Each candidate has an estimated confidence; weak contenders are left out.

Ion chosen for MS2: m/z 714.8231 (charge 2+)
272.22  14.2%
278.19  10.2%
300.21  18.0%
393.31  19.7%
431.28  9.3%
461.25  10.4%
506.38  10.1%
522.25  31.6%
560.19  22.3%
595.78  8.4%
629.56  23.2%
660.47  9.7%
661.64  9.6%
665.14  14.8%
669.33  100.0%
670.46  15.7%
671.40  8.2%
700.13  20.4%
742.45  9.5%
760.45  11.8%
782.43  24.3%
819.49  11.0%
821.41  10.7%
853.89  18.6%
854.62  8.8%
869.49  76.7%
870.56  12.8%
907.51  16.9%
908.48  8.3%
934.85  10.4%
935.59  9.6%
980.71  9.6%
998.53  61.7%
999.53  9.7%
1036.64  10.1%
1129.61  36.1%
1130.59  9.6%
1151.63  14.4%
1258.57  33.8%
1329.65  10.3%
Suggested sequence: VAEMESLFEDMK, 99%
Molecular formula: C61H97N13O22S2 | Monoisotopic mass: 1427.6313 Da | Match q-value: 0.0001 | Taxon: Trypanosoma brucei | Order not fixed by the main ion series: M11-K12
Ion assignments: a3 = 272.22, y2 = 278.19, b3 = 300.21, y3 = 393.31, b4 = 431.28, y4 = 522.25, b5 = 560.19, y5 = 669.33, y5 iso1 = 670.46, b7-H2O = 742.45, b7 = 760.45, y6 = 782.43, y7 = 869.49, y7 iso1 = 870.56, b8 = 907.51, b8 iso1 = 908.48, y8 = 998.53, y8 iso1 = 999.53, b9 = 1036.64, y9 = 1129.61, y9 iso1 = 1130.59, b10 = 1151.63, y10 = 1258.57, y11 = 1329.65

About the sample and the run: Taxonomy: Trypanosoma brucei brucei TREU927. Sample conditions: strain: TREU927; material: affinity-purified mitoribosomal small subunit assembly intermediate. The digesting enzyme was trypsin. Mass spectrometer used: LTQ Orbitrap Elite. Fragment tolerance: 0.5 m/z.